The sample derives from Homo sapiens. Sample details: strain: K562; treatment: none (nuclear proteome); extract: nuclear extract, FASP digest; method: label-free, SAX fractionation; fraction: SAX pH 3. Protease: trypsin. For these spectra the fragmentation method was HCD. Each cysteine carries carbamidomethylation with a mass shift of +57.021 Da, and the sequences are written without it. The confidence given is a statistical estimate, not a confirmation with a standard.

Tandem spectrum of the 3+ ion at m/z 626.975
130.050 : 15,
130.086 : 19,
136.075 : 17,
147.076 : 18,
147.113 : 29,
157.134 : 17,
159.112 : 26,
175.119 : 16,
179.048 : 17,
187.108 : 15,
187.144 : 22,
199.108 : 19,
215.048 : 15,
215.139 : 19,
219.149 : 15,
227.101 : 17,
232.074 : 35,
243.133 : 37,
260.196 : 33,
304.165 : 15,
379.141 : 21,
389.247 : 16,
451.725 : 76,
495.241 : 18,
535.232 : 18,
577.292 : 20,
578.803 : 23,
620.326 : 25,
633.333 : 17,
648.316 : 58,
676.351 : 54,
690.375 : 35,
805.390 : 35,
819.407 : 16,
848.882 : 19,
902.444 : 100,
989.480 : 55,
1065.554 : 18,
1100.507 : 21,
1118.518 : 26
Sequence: ACFVGLIESPEGTEELK
Assignment confidence: 0.99
PTMs: only the fixed ones
Elemental formula: C82H131N19O29S
Monoisotopic mass: 1877.9081 Da
Share of listed intensity explained: 65%
Cleavages seen: 11 of 16
Organism: Homo sapiens
Precursor neutral mass: 1877.903 Da
Residues whose order the peaks leave open: A1-C2, V4-G5, G12-E15
Peak assignments:
y1-NH3: 130.086
y1: 147.113
internal PE-CO: 199.108
internal IE-CO: 215.139
internal PE: 227.101
b2: 232.074
internal IE: 243.133
y2: 260.196
internal FVG: 304.165
b3: 379.141
y8++: 451.725
y9++: 495.241
b5: 535.232
b6: 648.316
y6: 676.351
y7: 805.390
y8: 902.444
y9: 989.480
y10-H2O: 1100.507
y10: 1118.518